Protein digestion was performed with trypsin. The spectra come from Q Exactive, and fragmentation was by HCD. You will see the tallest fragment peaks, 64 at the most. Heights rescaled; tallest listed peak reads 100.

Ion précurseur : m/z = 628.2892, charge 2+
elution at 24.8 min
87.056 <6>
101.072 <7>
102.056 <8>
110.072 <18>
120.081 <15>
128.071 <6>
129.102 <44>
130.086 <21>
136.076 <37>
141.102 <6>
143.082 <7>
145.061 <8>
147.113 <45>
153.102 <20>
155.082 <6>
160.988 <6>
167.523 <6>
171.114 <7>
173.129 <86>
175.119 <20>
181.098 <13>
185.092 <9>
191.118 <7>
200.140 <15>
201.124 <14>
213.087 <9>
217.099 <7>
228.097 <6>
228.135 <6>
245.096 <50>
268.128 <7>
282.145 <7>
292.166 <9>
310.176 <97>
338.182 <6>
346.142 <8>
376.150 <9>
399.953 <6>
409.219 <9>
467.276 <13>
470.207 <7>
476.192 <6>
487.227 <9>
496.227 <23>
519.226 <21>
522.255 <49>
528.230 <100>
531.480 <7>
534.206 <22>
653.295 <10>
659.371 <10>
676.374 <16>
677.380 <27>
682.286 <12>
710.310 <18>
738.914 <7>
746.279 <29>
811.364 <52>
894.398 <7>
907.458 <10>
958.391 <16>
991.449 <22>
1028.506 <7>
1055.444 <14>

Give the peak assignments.
  129.10 y1-H2O
  130.09 y1-NH3
  136.08 Y immonium
  147.11 y1
  173.13 a2
  185.09 internal PD-CO
  201.12 b2
  213.09 internal PD
  217.10 internal PM[Oxidation]-CO
  245.10 internal PM[Oxidation]
  292.17 y2-H2O
  310.18 y2
  346.14 internal PM[Oxidation]T
  376.15 internal PDY
  519.23 y9-H2O 2+
  522.26 y4
  528.23 y9 2+
  534.21 internal PM[Oxidation]TGM
  653.30 y5
  710.31 y6
  811.36 y7
  894.40 y8-CH4SO
  958.39 y8
  991.45 y9-CH4SO
  1055.44 y9

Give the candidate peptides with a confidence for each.
SLPM[Oxidation]TGMPDYK (confident, 99%)